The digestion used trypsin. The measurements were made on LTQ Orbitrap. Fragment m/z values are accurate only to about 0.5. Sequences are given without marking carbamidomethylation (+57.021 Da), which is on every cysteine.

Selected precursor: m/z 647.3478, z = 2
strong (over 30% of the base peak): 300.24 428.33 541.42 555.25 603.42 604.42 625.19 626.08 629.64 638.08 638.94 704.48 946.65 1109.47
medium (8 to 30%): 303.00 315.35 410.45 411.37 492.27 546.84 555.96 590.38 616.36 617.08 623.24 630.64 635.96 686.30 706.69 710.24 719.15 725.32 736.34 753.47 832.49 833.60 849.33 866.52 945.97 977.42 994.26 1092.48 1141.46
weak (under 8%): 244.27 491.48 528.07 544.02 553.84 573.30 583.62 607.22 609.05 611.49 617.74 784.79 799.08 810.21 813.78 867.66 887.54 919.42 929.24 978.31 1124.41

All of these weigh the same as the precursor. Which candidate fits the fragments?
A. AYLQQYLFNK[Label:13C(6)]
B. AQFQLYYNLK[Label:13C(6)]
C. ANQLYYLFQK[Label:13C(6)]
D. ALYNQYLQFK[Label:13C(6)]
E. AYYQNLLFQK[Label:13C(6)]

Which one? D, ALYNQYLQFK[Label:13C(6)].

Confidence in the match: 99%
Marked peaks:
- y8^2, 555.25
- precursor-H2O^2, 638.08
- y2, 300.24
- y7, 946.65
- y4, 541.42
- y5, 704.48
- y8, 1109.47
- y3, 428.33
- y6, 832.49
- b6-NH3, 736.34
- b7, 866.52
- b5, 590.38
- y3-NH3, 411.37
- b6, 753.47
- y6+i, 833.60
- b5-NH3, 573.30
- b7+i, 867.66